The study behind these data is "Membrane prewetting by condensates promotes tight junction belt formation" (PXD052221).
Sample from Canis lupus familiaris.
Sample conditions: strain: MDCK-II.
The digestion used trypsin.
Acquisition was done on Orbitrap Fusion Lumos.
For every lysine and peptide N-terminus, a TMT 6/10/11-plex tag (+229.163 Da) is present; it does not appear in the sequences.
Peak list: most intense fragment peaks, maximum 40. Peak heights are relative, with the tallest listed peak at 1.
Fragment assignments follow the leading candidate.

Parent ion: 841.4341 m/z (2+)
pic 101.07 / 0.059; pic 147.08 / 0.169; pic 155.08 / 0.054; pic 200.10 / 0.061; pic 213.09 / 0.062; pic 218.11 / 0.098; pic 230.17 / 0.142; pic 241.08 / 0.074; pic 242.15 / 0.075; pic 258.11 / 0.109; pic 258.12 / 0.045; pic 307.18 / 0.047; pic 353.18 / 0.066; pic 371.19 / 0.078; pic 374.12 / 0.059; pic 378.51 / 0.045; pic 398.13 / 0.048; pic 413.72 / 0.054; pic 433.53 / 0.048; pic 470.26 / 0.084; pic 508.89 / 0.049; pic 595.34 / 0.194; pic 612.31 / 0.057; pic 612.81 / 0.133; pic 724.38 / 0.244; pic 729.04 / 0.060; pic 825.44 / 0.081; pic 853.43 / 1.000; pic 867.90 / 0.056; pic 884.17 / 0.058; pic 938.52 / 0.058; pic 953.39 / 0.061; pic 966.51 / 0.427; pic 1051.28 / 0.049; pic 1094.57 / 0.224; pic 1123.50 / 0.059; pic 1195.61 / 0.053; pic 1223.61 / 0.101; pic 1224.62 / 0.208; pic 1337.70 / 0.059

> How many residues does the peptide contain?
Length: 12 residues.

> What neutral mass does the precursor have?
1680.854 Da, where the mass equals 2 times (m/z − 1.00728).

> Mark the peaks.
101.07 imm Q | 147.08 y1 | 200.10 y2-H2O | 218.11 y2 | 230.17 cleaved tag | 242.15 internal-IQ | 258.11 internal-QE | 353.18 internal-EIQ-H2O | 371.19 internal-EIQ | 374.12 internal-DEE | 595.34 b3 | 612.31 b8^2+ | 724.38 b4 | 853.43 b5 | 938.52 a6 | 966.51 b6 | 1094.57 b7 | 1195.61 a8 | 1223.61 b8

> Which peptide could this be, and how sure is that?
LHDEEIQELQAQ [99%]

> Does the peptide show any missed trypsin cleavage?
None.

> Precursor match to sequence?
The calculated value is m/z 841.4334, and the resulting error is +0.9 ppm.